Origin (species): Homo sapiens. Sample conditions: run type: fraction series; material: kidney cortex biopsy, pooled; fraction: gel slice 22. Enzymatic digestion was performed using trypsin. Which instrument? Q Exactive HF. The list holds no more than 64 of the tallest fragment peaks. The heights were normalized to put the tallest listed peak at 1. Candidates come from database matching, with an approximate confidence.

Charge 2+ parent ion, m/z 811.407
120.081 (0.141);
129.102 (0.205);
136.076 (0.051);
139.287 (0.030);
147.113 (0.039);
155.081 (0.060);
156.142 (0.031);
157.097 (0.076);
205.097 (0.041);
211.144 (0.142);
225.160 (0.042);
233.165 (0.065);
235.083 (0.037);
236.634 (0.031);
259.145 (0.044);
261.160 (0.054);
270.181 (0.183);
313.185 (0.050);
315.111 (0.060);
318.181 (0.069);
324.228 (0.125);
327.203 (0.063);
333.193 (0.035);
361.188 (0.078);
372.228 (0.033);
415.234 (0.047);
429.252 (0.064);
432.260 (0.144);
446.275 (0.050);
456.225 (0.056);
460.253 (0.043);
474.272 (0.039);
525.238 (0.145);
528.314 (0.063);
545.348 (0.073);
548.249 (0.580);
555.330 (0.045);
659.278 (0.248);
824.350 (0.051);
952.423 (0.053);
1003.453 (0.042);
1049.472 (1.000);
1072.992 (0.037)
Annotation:
| m/z | ion |
|---|---|
| 120.08 | imm. F |
| 129.10 | a2 |
| 147.11 | y1 |
| 155.08 | int(PG) |
| 157.10 | b2 |
| 205.10 | int(FG) |
| 233.17 | int(LF-CO) |
| 261.16 | int(LF) |
| 270.18 | b3 |
| 315.11 | int(PGC[Carbamidomethyl]) |
| 318.18 | int(LFG) |
| 446.28 | a5 |
| 474.27 | b5 |
| 525.24 | y10^2+ |
| 548.25 | y5 |
| 555.33 | b6-H2O |
| 659.28 | y6-H2O |
| 952.42 | y9 |
| 1049.47 | y10 |
Top hit: GVLFGVPGAFT[Formyl]PGC[Carbamidomethyl]SK (confidence 85%)
Modifications: formylation on T11 and carbamidomethylation on C14
Theoretical neutral mass: 1620.7970 Da
Residues whose order the peaks leave open: G1-V2, F4-G5, G8-T11, P12-S15